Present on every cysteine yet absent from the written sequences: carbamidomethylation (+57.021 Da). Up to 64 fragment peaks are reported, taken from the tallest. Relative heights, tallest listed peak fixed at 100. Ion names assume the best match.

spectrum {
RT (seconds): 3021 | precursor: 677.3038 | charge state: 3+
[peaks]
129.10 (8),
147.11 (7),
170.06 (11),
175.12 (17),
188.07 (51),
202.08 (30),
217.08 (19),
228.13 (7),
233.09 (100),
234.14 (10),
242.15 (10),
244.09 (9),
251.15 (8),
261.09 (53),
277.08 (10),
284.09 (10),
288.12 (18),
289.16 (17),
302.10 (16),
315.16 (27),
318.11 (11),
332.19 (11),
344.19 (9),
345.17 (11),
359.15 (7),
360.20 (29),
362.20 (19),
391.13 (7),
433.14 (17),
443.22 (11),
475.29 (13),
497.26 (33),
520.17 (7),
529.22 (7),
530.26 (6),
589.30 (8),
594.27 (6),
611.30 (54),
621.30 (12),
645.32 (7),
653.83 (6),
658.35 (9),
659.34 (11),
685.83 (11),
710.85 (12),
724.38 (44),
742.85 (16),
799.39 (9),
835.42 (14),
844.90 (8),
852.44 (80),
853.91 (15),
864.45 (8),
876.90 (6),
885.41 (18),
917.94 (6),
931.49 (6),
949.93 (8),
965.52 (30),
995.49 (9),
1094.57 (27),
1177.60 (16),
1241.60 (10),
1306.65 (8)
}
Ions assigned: [(175.12, "y1 +R"), (289.16, "y2 +N"), (360.20, "y3 +A"), (497.26, "y4 +H"), (611.30, "y5 +N"), (724.38, "y6 +L"), (852.44, "y7 +Q"), (965.52, "y8 +I"), (1094.57, "y9 +E"), (1241.60, "y10 +M[Oxidation]"), (621.30, "y10++"), (685.83, "y11++ +E"), (742.85, "y12++ +N"), (799.39, "y13++ +L"), (885.41, "y15++ +GD"), (949.93, "y16++ +E"), (261.09, "b2 +ME"), (318.11, "b3 +G"), (433.14, "b4 +D"), (594.27, "y5-NH3"), (835.42, "y7-NH3"), (1177.60, "y10-CH4SO"), (589.30, "y10-CH4SO++"), (1306.65, "y11-CH4SO"), (653.83, "y11-CH4SO++"), (710.85, "y12-CH4SO++"), (876.90, "y15-NH3++"), (917.94, "y16-CH4SO++"), (233.09, "a2"), (228.13, "int(LN)"), (242.15, "int(IQ)"), (244.09, "int(NE)"), (277.08, "int(EM[Oxidation])"), (284.09, "int(EGD-H2O)"), (302.10, "int(EGD)"), (391.13, "int(NEM[Oxidation])"), (520.17, "int(NEM[Oxidation]E)")]
Putative peptide: MEGDLNEM[Oxidation]EIQLNHANR - very strong
PTMs: oxidation on M8; Molecular formula: C81H132N26O31S2; Calculated monoisotopic mass: 2028.8993 Da; Explained intensity: 68%; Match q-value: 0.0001; Precursor neutral mass: 2028.890 Da

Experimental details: The sample analysed here came from Mus musculus. Conditions of this sample: strain: C57BL/6J; material: quadriceps muscle; extract: multiplexed kinase inhibitor bead enrichment. Proteolysis: trypsin. The measurements used Q Exactive HF as the mass spectrometer and HCD for fragmentation.